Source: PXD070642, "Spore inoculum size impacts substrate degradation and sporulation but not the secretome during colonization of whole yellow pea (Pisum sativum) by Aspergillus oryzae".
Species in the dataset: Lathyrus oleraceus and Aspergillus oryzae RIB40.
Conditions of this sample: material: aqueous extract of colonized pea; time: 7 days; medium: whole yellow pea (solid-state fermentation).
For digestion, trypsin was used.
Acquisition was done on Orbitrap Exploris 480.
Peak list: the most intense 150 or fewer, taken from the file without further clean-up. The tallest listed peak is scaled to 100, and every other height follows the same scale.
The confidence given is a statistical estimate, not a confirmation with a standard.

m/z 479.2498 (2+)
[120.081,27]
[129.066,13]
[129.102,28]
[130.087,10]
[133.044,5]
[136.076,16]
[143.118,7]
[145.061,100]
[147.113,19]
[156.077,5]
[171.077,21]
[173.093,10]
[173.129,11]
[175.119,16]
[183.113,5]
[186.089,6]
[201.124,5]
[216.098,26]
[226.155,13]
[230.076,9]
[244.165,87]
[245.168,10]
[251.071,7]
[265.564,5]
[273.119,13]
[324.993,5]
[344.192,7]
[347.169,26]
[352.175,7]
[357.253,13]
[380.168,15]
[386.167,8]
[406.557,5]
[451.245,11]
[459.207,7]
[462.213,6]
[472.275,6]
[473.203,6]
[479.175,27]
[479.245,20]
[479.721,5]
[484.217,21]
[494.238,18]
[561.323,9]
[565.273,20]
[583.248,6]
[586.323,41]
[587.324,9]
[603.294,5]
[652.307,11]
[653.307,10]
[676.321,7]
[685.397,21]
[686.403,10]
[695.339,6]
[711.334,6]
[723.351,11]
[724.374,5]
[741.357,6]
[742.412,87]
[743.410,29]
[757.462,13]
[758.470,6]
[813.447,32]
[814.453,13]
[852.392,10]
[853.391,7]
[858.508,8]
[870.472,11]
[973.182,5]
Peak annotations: 147.113 y1 +K, 244.165 y2 +P, 357.253 y3 +L, 472.275 y4 +D, 586.323 y5 +N, 685.397 y6 +V, 742.412 y7 +G, 813.447 y8 +A, 870.472 y9 +G, 145.061 b2 +SG, 216.098 b3 +A, 273.119 b4 +G, 129.102 y1-H2O, 130.087 y1-NH3, 226.155 y2-H2O, 583.248 b7-H2O, 129.066 internal-GA, 186.089 internal-GAG, 230.076 internal-ND, 386.167 internal-GVND, 245.168 y2+i, 587.324 y5+i, 686.403 y6+i, 743.410 y7+i, 814.453 y8+i
Sequences that fit:
1. SGAGVNDLPK: 0.90
Modifications: none; Formula: C40H68N12O15; Monoisotopic mass: 956.4927 Da; Precursor mass error: -8.0 ppm; Intensity explained: 57%; Backbone bonds with an ion: 9 of 9; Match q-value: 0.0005; Source protein: DNA, SC003 (AO090003000045, Q2UMD2); Organism: Aspergillus oryzae; Neutral mass: 956.485 Da; Cleavage: one end was not made by the enzyme; Order taken from the database: none